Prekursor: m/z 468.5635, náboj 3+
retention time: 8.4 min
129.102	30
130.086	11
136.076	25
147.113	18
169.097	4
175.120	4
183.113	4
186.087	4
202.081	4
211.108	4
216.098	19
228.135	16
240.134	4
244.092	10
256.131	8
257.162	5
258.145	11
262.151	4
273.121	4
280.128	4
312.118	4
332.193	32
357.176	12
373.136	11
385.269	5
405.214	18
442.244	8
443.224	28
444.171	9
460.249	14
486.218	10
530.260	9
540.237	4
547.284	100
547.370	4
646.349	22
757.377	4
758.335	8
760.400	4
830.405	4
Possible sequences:
#1 LNEEASNVSQGQK: almost certain
Modified residues: none; Elemental formula: C56H94N18O24; Theoretical neutral mass: 1402.6688 Da; Share of listed intensity explained: 82%; Bond coverage: 9 of 12; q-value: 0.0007; Species: Clostridioides difficile
Fragment annotation: y1 at 147.113, y3 at 332.193, y4 at 460.249, y5 at 547.284, y6 at 646.349, y7 at 760.400, b2 at 228.135, b3 at 357.176, b4 at 486.218, b7 at 758.335, y1-18 at 129.102, y1-17 at 130.086, y2-18 at 257.162, y2-17 at 258.145, y4-18 at 442.244, y4-17 at 443.224, y5-17 at 530.260, y8-17 at 830.405, b2-17 at 211.108, b5-17 at 540.237, int(QG) at 186.087, int(SN) at 202.081, int(SQ) at 216.098, int(NE) at 244.092, int(ASN) at 273.121, int(NEE) at 373.136, int(NEEA) at 444.171

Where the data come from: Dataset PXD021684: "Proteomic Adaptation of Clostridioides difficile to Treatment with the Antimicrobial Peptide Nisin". The sample originates from Clostridioides difficile 630. Sonication lysis, membrane enrichment by ultracentrifugation with high-salt/carbonate washes, cytosolic supernatant; SDS-PAGE, lanes cut into slices, in-gel trypsin digestion; nanoLC C18 80 min gradient; cytosol on LTQ Orbitrap XL top5, membrane on Q Exactive top10. Recorded for this sample: strain: 630Δerm; genotype: wild type; material: cells; medium: brain heart infusion; treatment: none (control, before nisin); time: 0 min; extract: membrane fraction; method: Q Exactive, top10 DDA. Protease: trypsin. Precursors were fragmented using HCD.